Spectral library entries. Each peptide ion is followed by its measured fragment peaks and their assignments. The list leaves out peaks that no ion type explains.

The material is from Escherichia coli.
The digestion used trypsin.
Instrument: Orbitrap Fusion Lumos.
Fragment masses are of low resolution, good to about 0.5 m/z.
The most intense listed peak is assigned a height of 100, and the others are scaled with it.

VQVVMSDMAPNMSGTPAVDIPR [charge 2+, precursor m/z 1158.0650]
> 158.05	10 (y1-NH3)
> 175.14	32 (y1)
> 211.17	25 (b2-NH3)
> 228.14	100 (b2)
> 255.23	14 (y2-NH3)
> 272.17	42 (y2)
> 310.15	11 (b3-NH3)
> 327.20	70 (b3)
> 368.18	13 (y3-NH3)
> 385.24	78 (y3)
> 500.22	21 (y4)
> 767.34	34 (y7)
> 925.42	18 (y9)
> 1012.44	12 (y10)
> 1126.54	10 (y11-NH3)
> 1354.56	58 (y13)
> 1425.68	31 (y14)
> 1556.68	12 (y15)
> 1557.60	12 (y15 isotope)
Certainty: 99%

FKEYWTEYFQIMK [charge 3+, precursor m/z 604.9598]
> 147.09	72 (y1)
> 158.95	97 (imm W)
> 203.16	45 (b3 2+)
> 260.08	64 (y2-H2O or y4 2+)
> 276.05	100 (b2)
> 278.11	61 (y2)
> 373.20	27 (y3-H2O)
> 391.29	39 (y3)
> 404.95	29 (b3)
> 519.29	50 (y4)
> 666.34	42 (y5)
> 768.47	33 (b11 2+)
Certainty: 99%